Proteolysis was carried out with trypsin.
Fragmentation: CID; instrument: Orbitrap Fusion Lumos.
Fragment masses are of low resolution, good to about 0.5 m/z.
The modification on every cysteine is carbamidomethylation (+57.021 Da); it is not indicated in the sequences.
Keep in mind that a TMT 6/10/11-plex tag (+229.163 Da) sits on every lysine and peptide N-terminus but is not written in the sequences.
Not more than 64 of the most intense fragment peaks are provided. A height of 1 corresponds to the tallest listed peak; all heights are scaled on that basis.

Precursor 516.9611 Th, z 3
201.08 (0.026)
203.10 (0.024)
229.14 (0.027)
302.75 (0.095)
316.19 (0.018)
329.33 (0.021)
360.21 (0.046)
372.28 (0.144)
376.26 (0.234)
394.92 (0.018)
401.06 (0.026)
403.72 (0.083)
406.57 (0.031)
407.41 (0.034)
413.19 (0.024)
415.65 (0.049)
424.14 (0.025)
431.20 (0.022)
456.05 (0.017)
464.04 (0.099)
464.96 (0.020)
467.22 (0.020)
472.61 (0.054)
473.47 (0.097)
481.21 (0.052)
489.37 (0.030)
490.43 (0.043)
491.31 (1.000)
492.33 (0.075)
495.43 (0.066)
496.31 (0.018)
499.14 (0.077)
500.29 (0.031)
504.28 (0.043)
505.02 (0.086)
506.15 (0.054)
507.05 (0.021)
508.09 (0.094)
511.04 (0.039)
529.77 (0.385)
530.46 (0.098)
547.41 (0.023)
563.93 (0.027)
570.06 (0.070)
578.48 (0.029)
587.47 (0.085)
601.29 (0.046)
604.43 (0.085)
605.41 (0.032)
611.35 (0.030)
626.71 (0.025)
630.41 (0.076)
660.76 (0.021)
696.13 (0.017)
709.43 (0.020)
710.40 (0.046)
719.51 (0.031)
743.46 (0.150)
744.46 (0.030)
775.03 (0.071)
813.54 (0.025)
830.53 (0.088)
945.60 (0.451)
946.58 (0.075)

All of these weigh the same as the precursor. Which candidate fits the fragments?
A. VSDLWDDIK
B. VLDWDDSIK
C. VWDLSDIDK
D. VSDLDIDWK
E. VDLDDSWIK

C (VWDLSDIDK).

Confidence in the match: confident
Annotation:
302.75	y3 2+
329.33	b1
360.21	y4 2+
372.28	b4 2+
376.26	y1
403.72	y5 2+
473.47	b6 2+
491.31	y2
492.33	y2 isotope
529.77	b7 2+
587.47	b8 2+
604.43	y3
605.41	y3 isotope
630.41	b3
719.51	y4
743.46	b4
744.46	b4 isotope
830.53	b5
945.60	b6
946.58	b6 isotope